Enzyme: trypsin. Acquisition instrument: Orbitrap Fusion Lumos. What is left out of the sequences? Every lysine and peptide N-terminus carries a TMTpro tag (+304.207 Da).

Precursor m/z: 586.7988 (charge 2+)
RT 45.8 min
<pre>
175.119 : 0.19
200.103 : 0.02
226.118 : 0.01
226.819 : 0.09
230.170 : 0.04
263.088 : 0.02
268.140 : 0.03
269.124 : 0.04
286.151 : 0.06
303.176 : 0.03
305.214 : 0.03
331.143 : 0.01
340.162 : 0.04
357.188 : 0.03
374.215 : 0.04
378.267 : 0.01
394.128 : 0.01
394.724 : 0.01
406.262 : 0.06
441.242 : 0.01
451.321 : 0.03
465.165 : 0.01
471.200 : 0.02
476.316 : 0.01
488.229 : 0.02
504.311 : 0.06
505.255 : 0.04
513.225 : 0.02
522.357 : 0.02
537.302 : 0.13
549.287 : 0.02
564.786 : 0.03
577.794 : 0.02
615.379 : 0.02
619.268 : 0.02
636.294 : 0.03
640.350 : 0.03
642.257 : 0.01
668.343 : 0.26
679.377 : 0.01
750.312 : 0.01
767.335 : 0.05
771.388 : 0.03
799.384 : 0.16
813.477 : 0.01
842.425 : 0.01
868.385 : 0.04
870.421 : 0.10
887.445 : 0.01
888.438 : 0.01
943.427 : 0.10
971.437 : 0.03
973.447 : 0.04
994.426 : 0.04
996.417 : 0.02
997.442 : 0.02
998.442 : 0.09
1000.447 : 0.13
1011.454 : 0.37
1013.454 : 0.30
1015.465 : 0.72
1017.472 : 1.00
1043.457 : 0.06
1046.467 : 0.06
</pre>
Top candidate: TMMMAQR
ID confidence: almost certain, 99%
Molecular formula: C41[13C]7H86N12[15N]2O13S3 | Calculated monoisotopic mass: 1171.5836 Da | Explained intensity: 28%
Ions assigned:
ion	m/z
y1	175.119
y2-NH3	286.151
y2	303.176
cleaved tag	305.214
internal MAQ	331.143
y3-NH3	357.188
y3	374.215
a1	378.267
internal MMM	394.128
b1	406.262
internal MMMA	465.165
y4-NH3	488.229
y4	505.255
b2	537.302
prec-H2O++	577.794
y5-NH3	619.268
y5	636.294
a3	640.350
b3	668.343
y6-NH3	750.312
y6	767.335
a4	771.388
b4	799.384
a5	842.425
b5	870.421